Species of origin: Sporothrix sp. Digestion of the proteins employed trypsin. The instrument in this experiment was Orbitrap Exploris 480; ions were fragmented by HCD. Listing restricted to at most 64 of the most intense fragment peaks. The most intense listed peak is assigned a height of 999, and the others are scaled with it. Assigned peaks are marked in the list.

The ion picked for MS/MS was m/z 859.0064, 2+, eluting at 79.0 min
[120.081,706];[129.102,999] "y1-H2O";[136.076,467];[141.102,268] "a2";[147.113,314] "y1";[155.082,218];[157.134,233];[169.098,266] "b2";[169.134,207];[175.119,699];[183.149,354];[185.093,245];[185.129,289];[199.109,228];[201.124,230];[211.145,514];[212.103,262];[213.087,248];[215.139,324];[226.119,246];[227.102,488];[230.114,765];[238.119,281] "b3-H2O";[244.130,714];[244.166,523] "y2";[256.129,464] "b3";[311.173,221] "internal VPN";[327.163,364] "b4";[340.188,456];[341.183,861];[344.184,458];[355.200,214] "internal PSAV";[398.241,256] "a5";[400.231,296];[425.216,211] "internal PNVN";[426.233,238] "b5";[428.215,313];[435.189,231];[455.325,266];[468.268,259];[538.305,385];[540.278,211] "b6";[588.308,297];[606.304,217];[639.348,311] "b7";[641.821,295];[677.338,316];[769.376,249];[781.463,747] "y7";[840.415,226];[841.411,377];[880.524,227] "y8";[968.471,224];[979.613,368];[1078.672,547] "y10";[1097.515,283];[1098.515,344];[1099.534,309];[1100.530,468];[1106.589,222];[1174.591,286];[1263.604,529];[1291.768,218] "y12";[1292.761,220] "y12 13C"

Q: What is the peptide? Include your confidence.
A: APSAVNVVVVPNVNLPK, probability 0.99

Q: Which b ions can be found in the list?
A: b2, b3, b4, b5, b6 and b7.